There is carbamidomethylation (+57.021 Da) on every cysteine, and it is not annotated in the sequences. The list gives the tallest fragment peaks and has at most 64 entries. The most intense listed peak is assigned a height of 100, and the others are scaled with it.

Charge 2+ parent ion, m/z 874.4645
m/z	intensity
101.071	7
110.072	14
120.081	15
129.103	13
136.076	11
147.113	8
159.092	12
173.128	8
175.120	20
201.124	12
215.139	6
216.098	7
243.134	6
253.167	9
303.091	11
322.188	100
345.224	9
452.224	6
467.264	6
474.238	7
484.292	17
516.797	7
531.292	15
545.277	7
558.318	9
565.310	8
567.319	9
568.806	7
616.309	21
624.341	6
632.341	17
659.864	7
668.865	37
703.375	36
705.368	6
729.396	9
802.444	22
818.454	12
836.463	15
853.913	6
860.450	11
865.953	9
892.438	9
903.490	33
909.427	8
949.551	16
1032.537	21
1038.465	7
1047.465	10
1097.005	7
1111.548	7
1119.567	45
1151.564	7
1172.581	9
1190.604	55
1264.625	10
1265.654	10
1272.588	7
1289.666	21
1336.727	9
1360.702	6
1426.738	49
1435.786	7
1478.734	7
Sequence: IRVDIIENQVMDFR
Conf.: high, 99%
Modifications: none
Molecular formula: C76H126N22O23S
Mass error: +3.3 ppm
Share of listed intensity explained: 28%
Cleavages seen: 7 of 13
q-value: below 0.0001
Protein match: Glutathione S-transferase Mu 3 (GSTM3, P21266)
Protein's organism: Homo sapiens
Precursor neutral mass: 1746.914 Da
Order not shown by the fragments: I1-R2, V3-D4, N8-D12
Fragment ions: 101.071 is immonium Q | 120.081 is immonium F | 175.120 is y1 | 253.167 is b2-NH3 | 322.188 is y2 | 467.264 is b4-NH3 | 484.292 is b4 | 865.953 is prec-NH3(2+) | 909.427 is y7 | 1038.465 is y8 | 1151.564 is y9 | 1426.738 is b12 | 1478.734 is y12

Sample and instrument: organism=Homo sapiens. Tissue lysed in 5% SDS, S-Trap digestion with trypsin, nanoUPLC C18 (T3 HSS) 150 min gradient, Q Exactive HFX, data-dependent acquisition Top20. Digested with trypsin. MS2 fragmentation method: HCD.